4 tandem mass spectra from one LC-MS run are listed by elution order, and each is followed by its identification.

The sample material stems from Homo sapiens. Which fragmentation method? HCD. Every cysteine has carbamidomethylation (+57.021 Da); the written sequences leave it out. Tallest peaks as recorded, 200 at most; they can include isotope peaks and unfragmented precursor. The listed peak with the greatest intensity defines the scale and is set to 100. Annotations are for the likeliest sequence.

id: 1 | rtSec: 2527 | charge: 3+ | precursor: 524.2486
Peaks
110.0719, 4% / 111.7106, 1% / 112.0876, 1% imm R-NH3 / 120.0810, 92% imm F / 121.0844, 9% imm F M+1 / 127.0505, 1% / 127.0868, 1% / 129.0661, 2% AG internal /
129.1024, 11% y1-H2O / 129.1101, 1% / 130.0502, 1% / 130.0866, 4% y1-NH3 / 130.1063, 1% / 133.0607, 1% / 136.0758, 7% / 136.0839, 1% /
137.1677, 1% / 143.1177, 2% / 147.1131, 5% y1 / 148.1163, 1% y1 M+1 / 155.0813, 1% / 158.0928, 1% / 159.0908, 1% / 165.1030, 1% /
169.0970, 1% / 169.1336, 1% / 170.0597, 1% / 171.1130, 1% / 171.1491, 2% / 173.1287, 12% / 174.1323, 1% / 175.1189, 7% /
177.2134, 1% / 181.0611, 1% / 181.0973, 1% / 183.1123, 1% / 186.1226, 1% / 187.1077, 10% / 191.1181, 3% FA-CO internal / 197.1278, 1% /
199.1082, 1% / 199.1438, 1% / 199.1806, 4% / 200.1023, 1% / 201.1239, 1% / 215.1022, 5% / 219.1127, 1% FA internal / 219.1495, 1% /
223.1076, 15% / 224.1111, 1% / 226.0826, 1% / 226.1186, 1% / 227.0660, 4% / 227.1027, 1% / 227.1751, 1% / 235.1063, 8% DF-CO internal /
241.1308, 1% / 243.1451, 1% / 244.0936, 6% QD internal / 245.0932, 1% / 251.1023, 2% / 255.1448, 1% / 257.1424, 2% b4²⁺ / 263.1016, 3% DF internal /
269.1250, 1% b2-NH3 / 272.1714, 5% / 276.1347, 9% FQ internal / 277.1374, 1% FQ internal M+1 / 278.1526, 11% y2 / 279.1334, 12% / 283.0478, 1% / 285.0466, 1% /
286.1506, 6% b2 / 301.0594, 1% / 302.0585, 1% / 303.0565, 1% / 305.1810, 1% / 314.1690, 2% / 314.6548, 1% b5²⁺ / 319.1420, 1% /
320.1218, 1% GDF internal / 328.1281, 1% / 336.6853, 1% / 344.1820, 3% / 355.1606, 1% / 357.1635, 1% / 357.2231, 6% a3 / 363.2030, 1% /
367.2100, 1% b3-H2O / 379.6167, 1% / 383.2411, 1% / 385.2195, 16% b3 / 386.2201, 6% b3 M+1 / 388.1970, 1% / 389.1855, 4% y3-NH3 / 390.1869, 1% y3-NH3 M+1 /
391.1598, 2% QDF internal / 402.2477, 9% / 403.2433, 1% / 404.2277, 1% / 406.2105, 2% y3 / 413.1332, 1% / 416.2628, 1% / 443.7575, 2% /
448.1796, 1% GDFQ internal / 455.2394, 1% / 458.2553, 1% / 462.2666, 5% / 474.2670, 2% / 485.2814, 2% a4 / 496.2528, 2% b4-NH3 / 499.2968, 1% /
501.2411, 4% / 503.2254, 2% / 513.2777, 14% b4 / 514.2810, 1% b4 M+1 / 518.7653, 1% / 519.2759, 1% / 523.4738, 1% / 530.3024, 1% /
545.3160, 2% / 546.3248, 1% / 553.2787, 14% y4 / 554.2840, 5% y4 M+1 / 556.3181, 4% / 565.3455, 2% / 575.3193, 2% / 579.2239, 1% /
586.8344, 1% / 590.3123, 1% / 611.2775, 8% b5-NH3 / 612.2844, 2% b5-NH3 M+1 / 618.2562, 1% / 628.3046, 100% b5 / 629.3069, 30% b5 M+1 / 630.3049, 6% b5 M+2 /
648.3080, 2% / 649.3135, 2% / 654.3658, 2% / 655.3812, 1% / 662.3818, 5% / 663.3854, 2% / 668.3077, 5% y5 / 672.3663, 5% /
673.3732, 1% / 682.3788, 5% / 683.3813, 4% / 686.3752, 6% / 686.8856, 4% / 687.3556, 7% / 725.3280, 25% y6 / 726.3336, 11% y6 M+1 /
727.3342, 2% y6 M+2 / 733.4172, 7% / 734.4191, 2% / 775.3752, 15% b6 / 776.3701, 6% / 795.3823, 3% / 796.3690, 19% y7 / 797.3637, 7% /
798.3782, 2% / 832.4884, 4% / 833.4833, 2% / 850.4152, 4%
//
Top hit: REVQDFAGDFQMK
Confidence in the match: almost certain, 99%
Elemental formula: C68H103N19O22S; Precursor mass error: -0.4 ppm; Intensity explained: 63%; Backbone bonds with an ion: 11 of 12; From protein: T-cell surface glycoprotein CD1b (CD1B, P29016); Order not fixed by the main ion series: R1-E2

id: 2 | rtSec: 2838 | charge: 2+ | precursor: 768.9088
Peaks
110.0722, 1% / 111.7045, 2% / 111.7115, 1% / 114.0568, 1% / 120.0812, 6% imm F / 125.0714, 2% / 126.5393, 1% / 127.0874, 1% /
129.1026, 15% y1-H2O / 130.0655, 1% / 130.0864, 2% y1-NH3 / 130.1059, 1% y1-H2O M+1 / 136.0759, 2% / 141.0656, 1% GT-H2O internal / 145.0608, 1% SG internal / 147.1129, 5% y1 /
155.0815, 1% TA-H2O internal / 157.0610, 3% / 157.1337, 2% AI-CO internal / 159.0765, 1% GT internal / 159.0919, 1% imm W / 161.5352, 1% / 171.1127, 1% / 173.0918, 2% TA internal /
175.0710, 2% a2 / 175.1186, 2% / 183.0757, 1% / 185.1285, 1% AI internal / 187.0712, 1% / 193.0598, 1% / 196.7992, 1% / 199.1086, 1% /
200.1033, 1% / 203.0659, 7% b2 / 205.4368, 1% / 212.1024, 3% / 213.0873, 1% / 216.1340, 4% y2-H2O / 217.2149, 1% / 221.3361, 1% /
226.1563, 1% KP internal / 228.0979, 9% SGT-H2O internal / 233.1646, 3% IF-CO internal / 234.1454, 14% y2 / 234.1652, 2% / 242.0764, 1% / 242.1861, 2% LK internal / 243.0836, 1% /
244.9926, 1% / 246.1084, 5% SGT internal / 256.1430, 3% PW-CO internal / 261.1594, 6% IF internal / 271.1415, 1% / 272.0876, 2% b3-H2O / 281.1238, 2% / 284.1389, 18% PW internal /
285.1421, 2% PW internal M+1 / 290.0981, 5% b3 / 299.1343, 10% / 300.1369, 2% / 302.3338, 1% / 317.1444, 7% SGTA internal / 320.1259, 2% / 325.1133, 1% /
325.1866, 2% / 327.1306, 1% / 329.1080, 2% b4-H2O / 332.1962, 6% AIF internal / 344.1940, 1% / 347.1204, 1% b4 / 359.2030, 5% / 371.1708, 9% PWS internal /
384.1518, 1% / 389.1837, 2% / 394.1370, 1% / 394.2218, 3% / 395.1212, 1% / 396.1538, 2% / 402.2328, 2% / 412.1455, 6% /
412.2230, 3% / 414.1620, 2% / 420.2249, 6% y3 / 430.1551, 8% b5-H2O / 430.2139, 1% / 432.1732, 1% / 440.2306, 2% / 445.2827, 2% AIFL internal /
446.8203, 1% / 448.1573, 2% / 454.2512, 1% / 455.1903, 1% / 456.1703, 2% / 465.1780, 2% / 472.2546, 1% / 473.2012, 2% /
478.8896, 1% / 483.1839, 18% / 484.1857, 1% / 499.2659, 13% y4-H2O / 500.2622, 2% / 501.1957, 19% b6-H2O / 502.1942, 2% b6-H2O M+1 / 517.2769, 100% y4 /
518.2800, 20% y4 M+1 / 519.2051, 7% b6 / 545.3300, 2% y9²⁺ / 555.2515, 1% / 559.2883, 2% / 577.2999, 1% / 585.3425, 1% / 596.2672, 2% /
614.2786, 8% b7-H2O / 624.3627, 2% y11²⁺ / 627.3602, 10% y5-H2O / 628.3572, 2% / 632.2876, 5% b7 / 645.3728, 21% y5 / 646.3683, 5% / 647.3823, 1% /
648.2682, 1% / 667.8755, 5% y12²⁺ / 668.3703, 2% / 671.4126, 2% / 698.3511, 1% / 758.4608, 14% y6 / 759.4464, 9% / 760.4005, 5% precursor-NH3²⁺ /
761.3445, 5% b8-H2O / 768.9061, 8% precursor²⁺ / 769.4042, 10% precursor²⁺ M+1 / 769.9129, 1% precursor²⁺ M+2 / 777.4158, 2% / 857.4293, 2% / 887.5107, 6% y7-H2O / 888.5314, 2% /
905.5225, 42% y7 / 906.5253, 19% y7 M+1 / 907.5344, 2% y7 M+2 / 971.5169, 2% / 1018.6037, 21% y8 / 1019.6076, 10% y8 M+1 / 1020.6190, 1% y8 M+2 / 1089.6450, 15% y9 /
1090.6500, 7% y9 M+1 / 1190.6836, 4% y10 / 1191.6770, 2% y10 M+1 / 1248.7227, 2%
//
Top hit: SDSGTAIFLKPWSK
Confidence in the match: almost certain, 99%
Elemental formula: C71H109N17O21; Precursor mass error: +3.0 ppm; Intensity explained: 77%; Backbone bonds with an ion: 12 of 13; From protein: T-cell surface glycoprotein CD1b (CD1B, P29016); Order not fixed by the main ion series: S1-D2

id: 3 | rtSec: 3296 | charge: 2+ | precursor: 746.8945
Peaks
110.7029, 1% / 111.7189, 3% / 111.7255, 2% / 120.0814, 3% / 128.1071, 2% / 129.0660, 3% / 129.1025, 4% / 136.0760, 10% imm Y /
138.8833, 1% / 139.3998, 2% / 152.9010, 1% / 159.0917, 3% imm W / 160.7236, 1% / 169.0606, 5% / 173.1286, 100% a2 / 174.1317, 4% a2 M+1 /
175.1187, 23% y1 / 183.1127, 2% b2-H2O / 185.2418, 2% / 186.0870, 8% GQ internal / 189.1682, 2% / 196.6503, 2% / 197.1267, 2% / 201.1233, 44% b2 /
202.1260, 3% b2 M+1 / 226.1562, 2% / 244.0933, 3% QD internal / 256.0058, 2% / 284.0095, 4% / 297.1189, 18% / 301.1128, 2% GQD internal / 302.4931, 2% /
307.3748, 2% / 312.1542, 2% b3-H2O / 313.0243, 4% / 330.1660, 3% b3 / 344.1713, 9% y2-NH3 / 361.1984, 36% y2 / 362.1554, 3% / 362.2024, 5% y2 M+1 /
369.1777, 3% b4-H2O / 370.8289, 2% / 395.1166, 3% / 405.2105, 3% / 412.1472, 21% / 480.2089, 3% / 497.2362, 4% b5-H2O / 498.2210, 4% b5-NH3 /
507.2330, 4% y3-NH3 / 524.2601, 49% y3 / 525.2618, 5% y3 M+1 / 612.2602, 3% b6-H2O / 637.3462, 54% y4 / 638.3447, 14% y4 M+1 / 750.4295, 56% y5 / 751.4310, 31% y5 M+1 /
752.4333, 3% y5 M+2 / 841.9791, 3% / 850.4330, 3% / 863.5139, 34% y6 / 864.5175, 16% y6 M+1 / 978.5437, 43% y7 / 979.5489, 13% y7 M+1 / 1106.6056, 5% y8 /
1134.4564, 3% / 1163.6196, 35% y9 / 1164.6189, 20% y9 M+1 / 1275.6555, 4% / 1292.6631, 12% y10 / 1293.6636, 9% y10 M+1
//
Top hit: SLEGQDIILYWR
Confidence in the match: almost certain, 99%
Elemental formula: C69H105N17O20; Precursor mass error: +1.5 ppm; Intensity explained: 85%; Backbone bonds with an ion: 10 of 11; From protein: T-cell surface glycoprotein CD1b (CD1B, P29016); Order not fixed by the main ion series: S1-L2

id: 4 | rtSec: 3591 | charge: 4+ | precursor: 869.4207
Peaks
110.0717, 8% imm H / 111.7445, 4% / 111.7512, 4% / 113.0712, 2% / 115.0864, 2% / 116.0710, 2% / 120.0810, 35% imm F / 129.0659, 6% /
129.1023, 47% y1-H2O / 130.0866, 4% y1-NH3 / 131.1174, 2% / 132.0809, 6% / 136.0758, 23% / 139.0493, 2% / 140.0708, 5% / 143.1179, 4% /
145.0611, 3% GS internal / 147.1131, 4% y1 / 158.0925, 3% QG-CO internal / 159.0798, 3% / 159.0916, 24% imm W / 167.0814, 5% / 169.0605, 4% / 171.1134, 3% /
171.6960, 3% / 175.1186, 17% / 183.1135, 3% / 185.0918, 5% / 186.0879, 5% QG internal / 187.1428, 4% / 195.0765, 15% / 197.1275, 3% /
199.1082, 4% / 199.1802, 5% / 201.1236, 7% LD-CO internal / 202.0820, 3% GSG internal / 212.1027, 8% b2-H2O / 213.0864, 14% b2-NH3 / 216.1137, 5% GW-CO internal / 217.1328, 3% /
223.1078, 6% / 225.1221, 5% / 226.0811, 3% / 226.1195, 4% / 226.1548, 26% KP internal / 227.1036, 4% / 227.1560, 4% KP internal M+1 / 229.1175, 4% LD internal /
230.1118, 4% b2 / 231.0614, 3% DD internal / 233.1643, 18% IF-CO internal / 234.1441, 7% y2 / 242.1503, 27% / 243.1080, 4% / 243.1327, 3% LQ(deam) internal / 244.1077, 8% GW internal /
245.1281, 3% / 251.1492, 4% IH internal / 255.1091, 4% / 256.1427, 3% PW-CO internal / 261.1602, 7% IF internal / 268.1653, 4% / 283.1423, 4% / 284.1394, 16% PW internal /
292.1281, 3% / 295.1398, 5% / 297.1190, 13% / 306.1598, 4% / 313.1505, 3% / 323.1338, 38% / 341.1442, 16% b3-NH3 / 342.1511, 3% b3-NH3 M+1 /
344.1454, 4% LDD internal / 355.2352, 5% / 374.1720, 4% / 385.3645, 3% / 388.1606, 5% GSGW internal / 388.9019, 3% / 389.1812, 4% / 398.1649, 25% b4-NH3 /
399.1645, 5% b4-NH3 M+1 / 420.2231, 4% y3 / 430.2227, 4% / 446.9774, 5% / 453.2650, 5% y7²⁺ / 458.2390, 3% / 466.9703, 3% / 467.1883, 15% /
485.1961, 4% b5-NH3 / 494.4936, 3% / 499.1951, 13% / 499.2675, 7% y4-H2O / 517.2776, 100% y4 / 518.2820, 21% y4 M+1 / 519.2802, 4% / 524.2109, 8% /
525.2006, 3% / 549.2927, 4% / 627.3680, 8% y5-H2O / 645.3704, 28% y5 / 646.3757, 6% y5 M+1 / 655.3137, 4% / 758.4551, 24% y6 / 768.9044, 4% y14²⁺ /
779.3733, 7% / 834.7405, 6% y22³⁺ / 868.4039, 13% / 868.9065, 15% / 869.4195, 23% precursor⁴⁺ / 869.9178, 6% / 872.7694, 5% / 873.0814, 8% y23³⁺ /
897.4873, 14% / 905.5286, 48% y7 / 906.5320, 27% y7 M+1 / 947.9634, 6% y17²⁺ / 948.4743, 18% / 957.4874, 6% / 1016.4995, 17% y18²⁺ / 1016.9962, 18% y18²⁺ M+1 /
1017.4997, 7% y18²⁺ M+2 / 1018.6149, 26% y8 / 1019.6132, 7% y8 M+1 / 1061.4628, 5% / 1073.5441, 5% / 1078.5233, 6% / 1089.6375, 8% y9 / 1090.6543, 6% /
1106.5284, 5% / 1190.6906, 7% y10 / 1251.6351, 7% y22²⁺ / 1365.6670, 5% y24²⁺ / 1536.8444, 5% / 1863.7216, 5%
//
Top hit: QTQGSGWLDDLQ(deam)IHGWDSDSGTAIFLKPWSK
Confidence in the match: highly likely, 90%
Elemental formula: C157H228N40O50; Precursor mass error: +0.3 ppm; Intensity explained: 61%; Backbone bonds with an ion: 17 of 30; From protein: T-cell surface glycoprotein CD1b (CD1B, P29016); Order not fixed by the main ion series: Q1-T2, Q3-W7, D10-I13, G15-D17, S18-G21